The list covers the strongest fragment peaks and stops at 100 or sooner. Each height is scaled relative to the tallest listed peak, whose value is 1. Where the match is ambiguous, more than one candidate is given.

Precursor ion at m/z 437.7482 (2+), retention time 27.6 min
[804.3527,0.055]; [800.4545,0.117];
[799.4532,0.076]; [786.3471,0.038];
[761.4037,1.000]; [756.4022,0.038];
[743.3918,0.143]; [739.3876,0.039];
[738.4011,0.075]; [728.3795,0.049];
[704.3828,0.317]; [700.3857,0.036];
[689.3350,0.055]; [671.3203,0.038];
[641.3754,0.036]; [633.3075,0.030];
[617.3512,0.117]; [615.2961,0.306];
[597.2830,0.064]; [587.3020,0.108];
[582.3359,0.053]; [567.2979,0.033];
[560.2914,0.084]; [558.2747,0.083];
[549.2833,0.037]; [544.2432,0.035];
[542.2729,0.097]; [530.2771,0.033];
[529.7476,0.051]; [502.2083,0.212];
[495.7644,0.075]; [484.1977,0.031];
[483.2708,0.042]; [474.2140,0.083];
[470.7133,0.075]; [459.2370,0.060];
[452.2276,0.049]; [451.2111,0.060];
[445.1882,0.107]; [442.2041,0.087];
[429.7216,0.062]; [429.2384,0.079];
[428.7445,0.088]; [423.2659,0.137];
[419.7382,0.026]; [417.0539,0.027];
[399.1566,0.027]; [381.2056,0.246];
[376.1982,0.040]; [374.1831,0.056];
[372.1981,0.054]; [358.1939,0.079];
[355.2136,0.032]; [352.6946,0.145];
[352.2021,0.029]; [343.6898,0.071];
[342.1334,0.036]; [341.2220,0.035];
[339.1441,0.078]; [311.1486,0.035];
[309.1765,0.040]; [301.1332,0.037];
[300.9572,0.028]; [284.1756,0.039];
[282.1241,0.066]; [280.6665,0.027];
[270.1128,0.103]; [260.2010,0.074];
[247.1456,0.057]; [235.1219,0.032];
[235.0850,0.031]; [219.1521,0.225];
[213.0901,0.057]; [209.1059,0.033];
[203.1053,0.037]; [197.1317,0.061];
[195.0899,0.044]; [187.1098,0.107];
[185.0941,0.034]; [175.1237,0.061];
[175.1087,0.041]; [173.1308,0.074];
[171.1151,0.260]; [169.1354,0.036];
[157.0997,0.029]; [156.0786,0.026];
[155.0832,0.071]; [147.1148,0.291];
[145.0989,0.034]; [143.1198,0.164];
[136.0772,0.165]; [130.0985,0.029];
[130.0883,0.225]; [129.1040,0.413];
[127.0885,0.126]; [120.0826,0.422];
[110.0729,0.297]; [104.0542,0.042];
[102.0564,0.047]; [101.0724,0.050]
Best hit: LGSGHYLK
Certainty: 0.99
Other candidates: n/a
Formula: C40H63N11O11
Calculated monoisotopic mass: 873.4709 Da
Precursor mass error: +12.6 ppm
Matched intensity: 56%
Bonds covered: 7 of 7
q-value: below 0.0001
Protein: Decarboxylating 6-phosphogluconate dehydrogenase (gnd, A0AB35G114)
Residues: 167-174
Organism: Leuconostoc gelidum
Order not shown by the fragments: none
Explained peaks:
  147.1148 y1
  260.2010 y2
  423.2659 y3
  280.6665 y4 2+
  617.3512 y5
  309.1765 y5 2+
  704.3828 y6
  352.6946 y6 2+
  761.4037 y7
  381.2056 y7 2+
  171.1151 b2
  452.2276 b5
  615.2961 b6
  728.3795 b7
  129.1040 y1-H2O
  130.0883 y1-NH3
  343.6898 y6-H2O 2+
  743.3918 y7-H2O
  372.1981 y7-H2O 2+
  597.2830 b6-H2O
  143.1198 a2
  587.3020 a6
  700.3857 a7
  428.7445 precursor-H2O 2+
  429.2384 precursor-NH3 2+
  195.0899 GH internal
  282.1241 SGH internal
  301.1332 HY internal
  339.1441 GSGH internal
  445.1882 SGHY internal
  110.0729 Imm-H
  136.0772 Imm-Y

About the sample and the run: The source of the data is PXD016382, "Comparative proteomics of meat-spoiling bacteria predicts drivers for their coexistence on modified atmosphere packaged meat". The sample: material: bacterial cells; medium: meat simulation medium; time: exponential growth phase. The proteins underwent trypsin digestion. Instrument = Q Exactive HF-X; fragmentation = HCD.